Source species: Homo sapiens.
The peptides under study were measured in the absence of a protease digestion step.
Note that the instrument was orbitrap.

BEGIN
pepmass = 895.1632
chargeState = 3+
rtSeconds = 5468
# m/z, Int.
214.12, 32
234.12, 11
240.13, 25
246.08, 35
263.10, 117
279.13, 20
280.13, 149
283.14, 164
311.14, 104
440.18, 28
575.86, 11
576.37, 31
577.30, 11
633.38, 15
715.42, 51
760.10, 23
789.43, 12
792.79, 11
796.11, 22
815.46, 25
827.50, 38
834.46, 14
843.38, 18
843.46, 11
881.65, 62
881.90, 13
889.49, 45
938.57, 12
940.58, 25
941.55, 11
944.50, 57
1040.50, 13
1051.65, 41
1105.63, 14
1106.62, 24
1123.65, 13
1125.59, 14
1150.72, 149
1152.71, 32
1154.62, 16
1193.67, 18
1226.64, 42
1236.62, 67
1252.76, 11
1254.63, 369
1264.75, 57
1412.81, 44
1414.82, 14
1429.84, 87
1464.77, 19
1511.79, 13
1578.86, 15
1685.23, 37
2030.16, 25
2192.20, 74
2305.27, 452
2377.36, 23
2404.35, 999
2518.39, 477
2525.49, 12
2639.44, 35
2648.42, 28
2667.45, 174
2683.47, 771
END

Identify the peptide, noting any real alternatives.
1. YFEKSKEQLTPLIKKAGTELVNF	99%

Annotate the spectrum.
* 214.12 = internal-VN
* 263.10 = y2-NH3
* 280.13 = y2
* 283.14 = a2
* 311.14 = b2
* 440.18 = b3
* 577.30 = b9^2
* 715.42 = y13^2
* 789.43 = b13^2
* 889.49 = p-NH3^3
* 1040.50 = b8
* 1106.62 = y10
* 1193.67 = b21-H2O^2
* 1226.64 = a10
* 1236.62 = b10-H2O
* 1254.63 = b10
* 1412.81 = y13-NH3
* 1429.84 = y13
* 1464.77 = b12
* 2192.20 = b19
* 2305.27 = b20
* 2404.35 = b21
* 2518.39 = b22
* 2683.47 = p

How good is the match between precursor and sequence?
Theoretical m/z = 895.1617, thus error = +1.7 ppm.

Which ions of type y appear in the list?
y2, y10 and y13.

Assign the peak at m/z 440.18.
At m/z 440.18 the ion is b3, which denotes the first 3 residues (YFE), charge 1+.